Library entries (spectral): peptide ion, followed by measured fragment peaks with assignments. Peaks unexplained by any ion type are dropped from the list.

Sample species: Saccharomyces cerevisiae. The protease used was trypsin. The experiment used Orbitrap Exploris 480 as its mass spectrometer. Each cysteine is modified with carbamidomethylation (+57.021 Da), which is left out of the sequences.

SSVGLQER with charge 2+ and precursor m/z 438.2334
102.055 4 imm. E
147.076 15 a2+
175.071 13 b2+
175.119 16 y1+
256.130 8 b3-H2O+
304.162 4 y2+
432.221 7 y3+
545.303 14 y4+
602.325 100 y5+
701.394 28 y6+
Est. probability: 99%

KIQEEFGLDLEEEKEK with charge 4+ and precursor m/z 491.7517
101.071 5 imm. Q
101.108 4 a1+
102.055 29 imm. E
120.081 100 imm. F
129.102 28 y1-H2O+
130.086 7 y1-NH3+
143.118 30 internal GL-CO
147.113 10 y1+
171.113 8 internal GL
201.123 29 internal LD-CO
205.098 4 internal FG
229.119 11 internal LD
241.083 4 internal EE-H2O
258.111 5 internal QE
258.145 5 y2-H2O+
259.091 4 internal EE
276.156 7 y2+
286.140 15 internal GLD
370.246 7 b3+
404.249 5 y3+
452.736 7 y7++
481.279 3 b4-H2O+
482.264 5 b4-NH3+
499.289 11 b4+
510.249 16 y8++
533.295 10 y4+
566.788 6 y9++
595.301 23 y10++
600.338 4 a5+
610.315 5 b5-H2O+
628.332 21 b5+
644.328 6 y5-H2O+
662.336 17 y5+
668.830 6 y11++
773.368 10 y6-H2O+
791.376 32 y6+
832.427 4 b7+
904.467 15 y7+
1019.494 25 y8+
Est. probability: 99%

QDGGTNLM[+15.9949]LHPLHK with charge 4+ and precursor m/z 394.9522
101.071 15 a1+
110.072 100 imm. H
129.102 80 y1-H2O+
130.087 39 y1-NH3+
147.113 52 y1+
216.098 15 a2+
226.082 17 b2-H2O+
227.067 31 b2-NH3+
266.160 19 y2-H2O+
284.172 26 y2+
316.189 11 y5++
340.126 26 b4-H2O+
348.204 22 internal LHP
358.134 15 b4+
414.250 12 y7-CH4SO++
441.174 14 b5-H2O+
446.246 23 y7++
476.299 25 y4-H2O+
494.307 67 y4+
502.783 13 y8++
631.377 11 y5+
Est. probability: 99%

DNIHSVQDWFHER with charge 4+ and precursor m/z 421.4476
101.071 53 imm. Q
110.072 82 imm. H
120.081 94 imm. F
159.092 70 imm. W
175.119 50 y1+
221.114 46 y3++
230.078 17 b2+
294.650 38 y4++
304.163 46 y2+
379.175 28 y5-NH3++
387.686 31 y5++
441.220 100 y3+
445.195 35 y6++
447.546 32 y10+++
500.224 17 y7-H2O++
500.718 86 y7-NH3++
588.287 77 y4+
774.370 18 y5+
889.399 21 y6+
1000.440 17 y7-NH3+
Est. probability: 99%

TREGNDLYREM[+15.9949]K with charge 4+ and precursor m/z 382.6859
102.055 44 imm. E
112.087 24 imm. R-NH3
129.102 100 y1-H2O+
130.087 33 y1-NH3+
136.076 55 imm. Y
147.113 40 y1+
230.149 15 y2-CH4SO+
240.145 12 b2-H2O+
241.130 72 b2-NH3+
248.119 13 y5+++
258.156 31 b2+
290.151 11 y4++
294.149 25 y2+
339.682 34 y5-CH4SO++
343.171 17 internal REG
359.201 15 a3+
371.681 62 y5++
387.202 25 b3+
396.225 49 y6-CH4SO++
426.210 15 b4-H2O+
428.224 76 y6++
444.223 47 b4+
449.218 41 internal YRE
453.738 34 y7-CH4SO++
485.737 73 y7++
540.251 11 b5-H2O+
579.298 17 y4+
656.265 20 b6-NH3+
678.353 44 y5-CH4SO+
742.355 46 y5+
970.455 16 y7+
Est. probability: 99%